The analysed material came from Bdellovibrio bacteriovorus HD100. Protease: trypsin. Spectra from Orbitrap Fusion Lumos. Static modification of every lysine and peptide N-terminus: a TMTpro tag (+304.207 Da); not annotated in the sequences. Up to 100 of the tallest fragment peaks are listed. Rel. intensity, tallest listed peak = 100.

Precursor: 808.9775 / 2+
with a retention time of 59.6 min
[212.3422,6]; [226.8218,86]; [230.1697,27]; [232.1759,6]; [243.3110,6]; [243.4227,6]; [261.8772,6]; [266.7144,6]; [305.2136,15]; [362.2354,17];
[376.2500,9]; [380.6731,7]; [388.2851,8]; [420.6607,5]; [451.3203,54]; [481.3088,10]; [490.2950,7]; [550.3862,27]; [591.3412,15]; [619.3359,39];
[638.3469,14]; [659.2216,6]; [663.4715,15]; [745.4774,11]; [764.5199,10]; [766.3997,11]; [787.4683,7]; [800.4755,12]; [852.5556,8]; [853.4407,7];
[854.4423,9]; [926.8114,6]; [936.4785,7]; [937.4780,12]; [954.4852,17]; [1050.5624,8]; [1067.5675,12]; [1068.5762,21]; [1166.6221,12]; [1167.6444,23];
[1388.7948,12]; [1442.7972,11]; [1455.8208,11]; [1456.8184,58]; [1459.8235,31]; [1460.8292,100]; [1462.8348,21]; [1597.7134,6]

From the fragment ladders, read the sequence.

For precursor m/z 808.9775 and charge 2+: neutral mass 1615.940 Da.

Start at 19.018 (water plus a proton) and follow the y series from the C-terminus:
y1 451.3203: +432.3025 = K(+304.21)
y2 550.3862: +99.0659 = V
y3 663.4715: +113.0853 = L/I
y4 764.5199: +101.0484 = T
Remaining mass between the last y ion and MH+: 852.43 = a gap (residues unknown)

Starting from a proton (1.007), the b series reads from the N-terminus:
b1 362.2354: +361.2281 = G with the terminal +304.21
b3 638.3469: +276.1115 = tentatively E + F, order unknown
b4 766.3997: +128.0528 = Q
b5 853.4407: +87.0410 = S
b6 954.4852: +101.0445 = T
b7 1067.5675: +113.0823 = L/I
Spacing between the final b ion and MH+ minus water: 531.37 = tentatively K(+304.21) + V, order unknown

These steps get as far as G[gap 276.1115]QSTLVK, leaving the gaps open. Any L could be I.

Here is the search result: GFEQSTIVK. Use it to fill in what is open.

FE accounts for the 276.1115 gap (calc. 276.111).
Total: 1615.943 Da calculated, 1615.940 Da from the precursor.

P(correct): 0.99
Interpreted peaks:
- 305.2136: intact tag
- 362.2354: b1
- 451.3203: y1
- 481.3088: a2
- 550.3862: y2
- 638.3469: b3
- 663.4715: y3
- 764.5199: y4
- 766.3997: b4
- 853.4407: b5
- 936.4785: b6-H2O
- 954.4852: b6
- 1067.5675: b7